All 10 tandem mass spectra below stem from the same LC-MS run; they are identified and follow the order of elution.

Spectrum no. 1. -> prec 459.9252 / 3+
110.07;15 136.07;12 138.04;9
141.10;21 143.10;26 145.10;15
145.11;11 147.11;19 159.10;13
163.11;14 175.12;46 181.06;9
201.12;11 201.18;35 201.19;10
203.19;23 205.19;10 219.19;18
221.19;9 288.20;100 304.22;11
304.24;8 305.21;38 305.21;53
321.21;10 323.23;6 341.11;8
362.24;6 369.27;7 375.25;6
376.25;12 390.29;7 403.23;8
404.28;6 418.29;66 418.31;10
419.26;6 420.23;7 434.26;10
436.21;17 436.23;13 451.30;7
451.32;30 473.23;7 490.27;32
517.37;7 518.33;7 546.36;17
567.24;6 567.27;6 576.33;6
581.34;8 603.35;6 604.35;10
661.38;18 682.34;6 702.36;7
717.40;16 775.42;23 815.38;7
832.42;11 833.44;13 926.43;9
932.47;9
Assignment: [iTRAQ8plex]-IQDNLSDLR
Estimated probability: 0.99
Assignments: y1+ = 175.12; y2+ = 288.20; cleaved tag = 305.21; y3+ = 403.23; b1+ = 418.29; y4-NH3+ = 473.23; y4+ = 490.27; b2+ = 546.36; y5+ = 603.35; b3+ = 661.38; y6+ = 717.40; b4+ = 775.42; y7-NH3+ = 815.38; y7+ = 832.42

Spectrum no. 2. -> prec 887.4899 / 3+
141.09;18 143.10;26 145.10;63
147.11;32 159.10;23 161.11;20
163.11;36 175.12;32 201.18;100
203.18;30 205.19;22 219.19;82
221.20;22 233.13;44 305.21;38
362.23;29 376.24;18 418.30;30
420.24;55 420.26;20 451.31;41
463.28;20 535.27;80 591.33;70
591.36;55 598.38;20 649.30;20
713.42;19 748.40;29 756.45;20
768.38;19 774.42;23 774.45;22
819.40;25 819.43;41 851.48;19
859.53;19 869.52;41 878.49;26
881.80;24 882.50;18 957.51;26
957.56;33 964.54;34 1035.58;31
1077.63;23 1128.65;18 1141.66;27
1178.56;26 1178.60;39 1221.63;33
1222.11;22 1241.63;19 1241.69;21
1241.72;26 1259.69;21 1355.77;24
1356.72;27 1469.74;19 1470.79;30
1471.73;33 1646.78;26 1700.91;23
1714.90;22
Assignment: [iTRAQ8plex]-TGQPYILQTNVFTGGK[iTRAQ8plex]GDR
Estimated probability: 0.90
Assignments: y1+ = 175.12; cleaved tag = 305.21; b2+ = 463.28; b3+ = 591.33; b6+ = 964.54; y16++ = 1035.58; b7+ = 1077.63

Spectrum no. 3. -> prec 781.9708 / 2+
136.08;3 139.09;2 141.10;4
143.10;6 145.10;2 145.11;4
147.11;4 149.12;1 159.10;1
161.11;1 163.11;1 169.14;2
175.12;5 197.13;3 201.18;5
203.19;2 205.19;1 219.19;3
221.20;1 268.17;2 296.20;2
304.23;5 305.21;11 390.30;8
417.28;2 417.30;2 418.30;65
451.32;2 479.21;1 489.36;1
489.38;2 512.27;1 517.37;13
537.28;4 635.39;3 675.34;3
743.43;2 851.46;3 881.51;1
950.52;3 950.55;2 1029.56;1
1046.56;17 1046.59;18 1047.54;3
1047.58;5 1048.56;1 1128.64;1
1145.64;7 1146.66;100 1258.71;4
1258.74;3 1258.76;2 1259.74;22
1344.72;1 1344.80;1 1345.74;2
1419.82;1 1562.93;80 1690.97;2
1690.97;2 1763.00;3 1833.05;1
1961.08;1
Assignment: [iTRAQ8plex]-LVPVALEGSAFR
Estimated probability: 0.90
Assignments: y1+ = 175.12; internal-PVA = 268.17; internal-VPV = 296.20; cleaved tag = 305.21; a1+ = 390.30; b1+ = 418.30; b2+ = 517.37; y5+ = 537.28; y10+ = 1046.56; y11+ = 1145.64; prec+ = 1562.93

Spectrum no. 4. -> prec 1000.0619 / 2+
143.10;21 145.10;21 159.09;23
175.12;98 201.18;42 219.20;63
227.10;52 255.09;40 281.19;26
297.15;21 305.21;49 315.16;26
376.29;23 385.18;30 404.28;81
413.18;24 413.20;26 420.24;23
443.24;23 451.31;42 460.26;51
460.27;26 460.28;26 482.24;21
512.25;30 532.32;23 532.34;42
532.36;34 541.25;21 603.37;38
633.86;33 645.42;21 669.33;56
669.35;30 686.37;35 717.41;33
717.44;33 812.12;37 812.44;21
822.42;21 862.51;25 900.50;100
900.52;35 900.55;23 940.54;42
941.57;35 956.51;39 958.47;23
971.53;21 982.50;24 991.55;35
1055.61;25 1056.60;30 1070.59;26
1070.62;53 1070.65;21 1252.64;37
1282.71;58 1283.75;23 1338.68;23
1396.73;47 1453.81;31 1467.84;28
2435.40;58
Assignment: [iTRAQ8plex]-VQANPDQWVAAVQLR
Estimated probability: 0.90
Assignments: imm(W) = 159.09; y1+ = 175.12; cleaved tag = 305.21; a1+ = 376.29; b1+ = 404.28; b2+ = 532.34; b3+ = 603.37; b4+ = 717.41; prec-NH3++ = 991.55; y9+ = 1070.62; y11+ = 1282.71; y12+ = 1396.73

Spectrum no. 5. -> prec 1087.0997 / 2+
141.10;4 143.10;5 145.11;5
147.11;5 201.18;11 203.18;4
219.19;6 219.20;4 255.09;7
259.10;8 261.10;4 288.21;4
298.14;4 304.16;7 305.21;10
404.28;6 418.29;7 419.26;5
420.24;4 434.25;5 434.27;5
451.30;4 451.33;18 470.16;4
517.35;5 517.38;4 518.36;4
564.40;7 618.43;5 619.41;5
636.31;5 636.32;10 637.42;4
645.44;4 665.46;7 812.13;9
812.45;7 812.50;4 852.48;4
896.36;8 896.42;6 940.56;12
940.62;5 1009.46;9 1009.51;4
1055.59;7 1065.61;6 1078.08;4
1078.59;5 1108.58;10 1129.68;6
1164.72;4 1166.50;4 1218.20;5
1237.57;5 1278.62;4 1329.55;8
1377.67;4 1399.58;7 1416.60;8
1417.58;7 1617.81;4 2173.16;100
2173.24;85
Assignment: [iTRAQ8plex]-ESDMEIVEGTITLK[iTRAQ8plex]
Estimated probability: 0.90
Assignments: cleaved tag = 305.21; b1+ = 434.25; y1+ = 451.33; y2+ = 564.40; b3+ = 636.32; y3+ = 665.46; b6+ = 1009.46; prec-H2O++ = 1078.08; prec-NH3++ = 1078.59; y8+ = 1164.72; b8+ = 1237.57; b10-H2O+ = 1377.67

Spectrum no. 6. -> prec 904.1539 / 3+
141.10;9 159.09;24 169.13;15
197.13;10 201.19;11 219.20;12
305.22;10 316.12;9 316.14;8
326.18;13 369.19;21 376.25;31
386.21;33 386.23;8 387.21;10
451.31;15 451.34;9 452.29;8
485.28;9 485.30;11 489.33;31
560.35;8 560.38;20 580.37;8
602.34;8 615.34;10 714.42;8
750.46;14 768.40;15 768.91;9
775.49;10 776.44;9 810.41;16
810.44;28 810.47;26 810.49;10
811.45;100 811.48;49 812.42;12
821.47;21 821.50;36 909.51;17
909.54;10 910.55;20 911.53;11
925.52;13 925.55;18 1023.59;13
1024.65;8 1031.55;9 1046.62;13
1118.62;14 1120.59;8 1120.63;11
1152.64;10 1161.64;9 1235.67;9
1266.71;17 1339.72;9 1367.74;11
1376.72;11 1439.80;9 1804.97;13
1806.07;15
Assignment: [iTRAQ8plex]-FNIAAPGADQSVYFPFTEK[iTRAQ8plex]
Estimated probability: 0.90
Assignments: cleaved tag = 305.22; b1+ = 452.29; y2+ = 580.37; b4+ = 750.46; y4-H2O+ = 810.47; y4-NH3+ = 811.45; b5+ = 821.50; y5+ = 925.55; b8+ = 1046.62; b9+ = 1161.64; y7+ = 1235.67; b11+ = 1376.72

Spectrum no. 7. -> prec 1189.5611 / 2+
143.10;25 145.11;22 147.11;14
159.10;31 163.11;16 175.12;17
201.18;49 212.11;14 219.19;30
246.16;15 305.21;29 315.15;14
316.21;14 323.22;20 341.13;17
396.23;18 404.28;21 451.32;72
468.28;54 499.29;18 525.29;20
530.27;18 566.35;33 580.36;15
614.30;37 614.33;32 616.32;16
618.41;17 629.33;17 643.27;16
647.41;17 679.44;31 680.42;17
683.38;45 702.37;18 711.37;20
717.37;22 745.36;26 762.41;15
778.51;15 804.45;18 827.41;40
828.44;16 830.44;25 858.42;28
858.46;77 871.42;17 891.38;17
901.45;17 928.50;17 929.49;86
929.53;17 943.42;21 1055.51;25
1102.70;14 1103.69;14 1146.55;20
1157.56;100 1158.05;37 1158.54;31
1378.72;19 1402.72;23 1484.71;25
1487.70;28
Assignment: [iTRAQ8plex]-YGWTGGEIGFDTYFSM[Oxidation]AR
Estimated probability: 0.90
Assignments: y1+ = 175.12; y2+ = 246.16; cleaved tag = 305.21; b1+ = 468.28; b2+ = 525.29; a3+ = 683.38; b3+ = 711.37; b7+ = 1055.51; b11+ = 1487.70

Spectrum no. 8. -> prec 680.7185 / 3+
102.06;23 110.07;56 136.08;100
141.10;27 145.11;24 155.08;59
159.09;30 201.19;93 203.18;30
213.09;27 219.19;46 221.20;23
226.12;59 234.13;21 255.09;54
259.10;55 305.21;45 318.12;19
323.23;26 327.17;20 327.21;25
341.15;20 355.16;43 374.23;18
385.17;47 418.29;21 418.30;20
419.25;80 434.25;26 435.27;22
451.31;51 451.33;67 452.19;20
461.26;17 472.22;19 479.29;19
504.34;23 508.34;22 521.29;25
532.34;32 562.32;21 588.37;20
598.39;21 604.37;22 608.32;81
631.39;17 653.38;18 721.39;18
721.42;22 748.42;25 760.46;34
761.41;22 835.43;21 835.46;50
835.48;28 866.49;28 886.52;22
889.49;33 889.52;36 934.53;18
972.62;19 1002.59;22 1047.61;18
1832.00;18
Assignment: [iTRAQ8plex]-NLVEELLEDTEK[iTRAQ8plex]
Estimated probability: 0.90
Assignments: cleaved tag = 305.21; b1+ = 419.25; y1+ = 451.31; a2+ = 504.34; b2+ = 532.34; b4+ = 760.46; b5+ = 889.49; b6+ = 1002.59

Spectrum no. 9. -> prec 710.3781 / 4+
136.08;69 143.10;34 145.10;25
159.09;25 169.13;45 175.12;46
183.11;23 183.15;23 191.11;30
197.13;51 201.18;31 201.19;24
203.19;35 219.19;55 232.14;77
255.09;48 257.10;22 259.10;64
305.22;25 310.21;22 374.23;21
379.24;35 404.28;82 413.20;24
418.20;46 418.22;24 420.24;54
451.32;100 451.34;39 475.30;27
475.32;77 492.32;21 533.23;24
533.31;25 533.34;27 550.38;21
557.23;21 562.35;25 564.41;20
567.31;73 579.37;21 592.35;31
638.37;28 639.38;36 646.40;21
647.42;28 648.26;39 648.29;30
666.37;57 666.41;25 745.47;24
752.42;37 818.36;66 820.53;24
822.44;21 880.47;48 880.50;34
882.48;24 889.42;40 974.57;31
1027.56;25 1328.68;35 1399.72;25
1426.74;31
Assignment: [iTRAQ8plex]-VAYNQFSDVIPVISLAGINDADGR
Estimated probability: 0.90
Assignments: imm(Y) = 136.08; y1+ = 175.12; y2+ = 232.14; internal-VIP = 310.21; b1+ = 404.28; y4+ = 418.20; b2+ = 475.32; y5+ = 533.23; b4+ = 752.42; b5+ = 880.47; b6+ = 1027.56; b9+ = 1328.68

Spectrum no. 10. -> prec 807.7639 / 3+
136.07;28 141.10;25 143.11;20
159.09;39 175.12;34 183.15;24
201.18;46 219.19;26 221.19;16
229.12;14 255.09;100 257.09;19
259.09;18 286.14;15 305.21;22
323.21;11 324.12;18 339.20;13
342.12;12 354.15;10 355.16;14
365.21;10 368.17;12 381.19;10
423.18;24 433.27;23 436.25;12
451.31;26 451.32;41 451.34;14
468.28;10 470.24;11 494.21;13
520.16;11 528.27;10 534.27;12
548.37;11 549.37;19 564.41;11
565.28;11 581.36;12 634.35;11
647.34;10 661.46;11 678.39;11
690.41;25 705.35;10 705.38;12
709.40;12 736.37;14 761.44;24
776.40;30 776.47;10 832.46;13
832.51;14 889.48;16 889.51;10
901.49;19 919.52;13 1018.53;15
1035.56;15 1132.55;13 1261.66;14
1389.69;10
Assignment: [iTRAQ8plex]-QSLGAASLQEGWLEIMLDR
Estimated probability: 0.99
Assignments: imm(W) = 159.09; y1+ = 175.12; cleaved tag = 305.21; b1+ = 433.27; y4+ = 534.27; y5+ = 647.34; b4+ = 690.41; b5+ = 761.44; y6+ = 776.40; y7+ = 889.48; b7-H2O+ = 901.49; b7+ = 919.52; y11+ = 1389.69

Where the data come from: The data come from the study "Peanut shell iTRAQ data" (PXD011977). Organism(s): Arachis hypogaea. Conditions of this sample: run type: fraction series; material: shell; extract: high-pH reversed-phase peptide fraction; itraq channels: mixed treatment conditions. The sample was digested using trypsin. Instrument = TripleTOF 5600.